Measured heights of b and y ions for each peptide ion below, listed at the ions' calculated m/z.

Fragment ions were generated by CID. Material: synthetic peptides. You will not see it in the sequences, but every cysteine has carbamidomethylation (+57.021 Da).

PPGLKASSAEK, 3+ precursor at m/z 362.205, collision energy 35
147.113 7 y1+
174.100 1 y3++
195.113 1 b2+
217.616 1 y4++
247.160 2 b5++
252.134 1 b3+
261.132 1 y5++
276.155 1 y2+
282.679 9 b6++
296.650 5 y6++
326.195 2 b7++
347.193 3 y3+
365.218 3 b4+
405.229 2 b9++
417.240 1 y8++
434.225 10 y4+
445.751 9 y9++
469.751 13 b10++
493.313 17 b5+
494.277 100 y10++
521.257 14 y5+
564.350 1 b6+
592.294 10 y6+
651.382 1 b7+
720.389 2 y7+
738.414 1 b8+
809.452 1 b9+
833.473 1 y8+
890.494 1 y9+

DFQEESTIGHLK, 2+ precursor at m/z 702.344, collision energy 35
260.197 10 y2+
263.103 10 b2+
378.224 1 y7++
391.161 12 b3+
397.256 15 y3+
442.745 1 y8++
454.277 73 y4+
507.267 1 y9++
520.204 23 b4+
567.361 25 y5+
571.296 33 y10++
629.291 1 b11++
644.830 51 y11++
649.246 24 b5+
668.409 31 y6+
736.278 7 b6+
755.441 85 y7+
837.326 5 b7+
884.484 73 y8+
950.410 6 b8+
1007.432 3 b9+
1013.526 100 y9+
1141.585 16 y10+
1144.491 23 b10+
1257.575 22 b11+

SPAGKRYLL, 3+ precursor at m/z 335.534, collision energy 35
132.102 2 y1+
185.092 8 b2+
221.126 1 b5++
245.186 1 y2+
256.129 1 b3+
282.679 1 y4++
313.151 1 b4+
346.726 1 y5++
375.237 6 y6++
380.709 1 b7++
408.249 1 y3+
410.756 100 y7++
437.251 8 b8++
459.282 57 y8++
564.350 1 y4+
597.347 1 b6+
692.445 1 y5+
749.467 1 y6+
820.504 1 y7+

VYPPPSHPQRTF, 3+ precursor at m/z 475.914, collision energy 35
166.086 13 y1+
212.121 1 y3++
263.139 18 b2+
267.134 1 y2+
276.150 2 y4++
324.677 1 y5++
360.192 1 b3+
393.206 8 y6++
423.235 4 y3+
438.224 2 b8++
457.245 34 b4+
485.249 1 y8++
502.253 2 b9++
533.775 4 y9++
554.297 1 b5+
580.304 1 b10++
582.301 100 y10++
630.828 17 b11++
641.329 2 b6+
648.346 2 y5+
663.833 2 y11++
778.388 1 b7+
785.405 4 y6+
875.441 1 b8+
1003.500 1 b9+

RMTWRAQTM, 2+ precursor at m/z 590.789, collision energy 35
251.106 43 y2+
288.142 12 b4++
288.149 12 b2+
366.192 80 b5++
379.165 14 y3+
389.197 16 b3+
401.711 26 b6++
447.219 1 y7++
450.202 7 y4+
465.740 60 b7++
512.739 4 y8++
516.264 56 b8++
575.276 42 b4+
606.303 12 y5+
731.377 13 b5+
792.382 26 y6+
802.414 11 b6+
893.430 75 y7+
930.473 3 b7+
1024.470 100 y8+
1031.520 2 b8+

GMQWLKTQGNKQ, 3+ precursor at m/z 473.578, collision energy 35
138.089 1 y2++
147.076 9 y1+
189.069 13 b2+
195.111 1 y3++
275.171 1 y2+
287.651 1 y5++
317.128 13 b3+
338.175 10 y6++
372.697 4 b6++
389.214 1 y3+
402.222 41 y7++
423.221 4 b7++
446.236 43 y4+
458.764 59 y8++
487.250 4 b8++
503.207 8 b4+
515.761 2 b9++
551.804 100 y9++
572.782 4 b10++
574.294 4 y5+
615.833 66 y10++
616.291 85 b5+
636.830 42 b11++
675.342 5 y6+
681.353 1 y11++
744.386 2 b6+
803.437 1 y7+
845.434 2 b7+
916.521 1 y8+
1144.557 1 b10+

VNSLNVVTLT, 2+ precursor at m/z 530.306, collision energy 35
214.119 3 b2+
233.150 8 y2+
301.151 1 b3+
334.197 17 y3+
414.235 5 b4+
433.266 100 y4+
528.278 1 b5+
627.346 95 b6+
646.377 4 y6+
726.414 29 b7+
759.461 1 y7+
827.462 8 b8+
846.493 2 y8+
940.546 17 b9+
960.536 1 y9+

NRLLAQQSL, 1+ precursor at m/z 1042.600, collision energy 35
347.193 5 y3+
384.235 6 b3+
475.251 10 y4+
497.319 22 b4+
546.288 11 y5+
568.357 29 b5+
659.372 4 y6+
696.415 37 b6+
772.456 9 y7+
824.474 35 b7+
911.506 100 b8+
928.557 33 y8+